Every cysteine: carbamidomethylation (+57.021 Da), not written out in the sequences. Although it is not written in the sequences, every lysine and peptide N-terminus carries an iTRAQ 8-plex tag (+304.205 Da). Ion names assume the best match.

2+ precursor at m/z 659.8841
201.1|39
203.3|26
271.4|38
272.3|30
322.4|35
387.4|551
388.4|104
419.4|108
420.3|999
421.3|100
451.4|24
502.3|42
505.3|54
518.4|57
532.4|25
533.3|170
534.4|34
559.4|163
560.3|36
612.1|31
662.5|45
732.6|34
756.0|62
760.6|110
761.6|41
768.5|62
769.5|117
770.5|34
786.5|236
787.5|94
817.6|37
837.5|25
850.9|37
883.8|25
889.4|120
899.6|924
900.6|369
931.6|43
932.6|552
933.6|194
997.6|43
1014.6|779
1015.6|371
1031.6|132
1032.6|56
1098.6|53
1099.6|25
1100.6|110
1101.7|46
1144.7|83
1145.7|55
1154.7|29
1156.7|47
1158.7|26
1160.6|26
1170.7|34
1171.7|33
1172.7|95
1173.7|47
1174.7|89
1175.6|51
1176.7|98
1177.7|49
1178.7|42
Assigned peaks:
- y3 +VIR, 387.4
- y4 +D, 502.3
- y5 +G, 559.4
- y7 +QV, 786.5
- y8 +I, 899.6
- b1 +D, 420.3
- b2 +I, 533.3
- b4 +QV, 760.6
- b5 +G, 817.6
- b6 +D, 932.6
- b7 +V, 1031.6
- b8 +I, 1144.7
- y7-H2O, 768.5
- y7-NH3, 769.5
- b7-NH3, 1014.6
- a2, 505.3
- a4, 732.6
- y3 iso1, 388.4
- b1 iso1, 421.3
- b2 iso1, 534.4
- y5 iso1, 560.3
- b4 iso1, 761.6
- y7-NH3 iso1, 770.5
- y7 iso1, 787.5
- y8 iso1, 900.6
- b6 iso1, 933.6
- b7-NH3 iso1, 1015.6
- b7 iso1, 1032.6
- b8 iso1, 1145.7
Top candidate: DIQVGDVIR
ID confidence: confident
Modified residues: only the fixed ones | Intensity explained: 79% | Bond coverage: 7 of 8 | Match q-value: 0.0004 | Source protein: Phospholipid-transporting ATPase IC (Atp8b1, D4AA47) | Location: 193-201 | Measured neutral mass: 1317.754 Da

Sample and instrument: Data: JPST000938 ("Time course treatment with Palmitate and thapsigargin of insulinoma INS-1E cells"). The sample comes from Rattus rattus. Sample details: material: INS-1E insulinoma cells; strain: INS-1E. The digestion used trypsin. The measurements used LTQ Orbitrap Velos as the mass spectrometer and CID for fragmentation. Fragment m/z values are accurate only to about 0.5.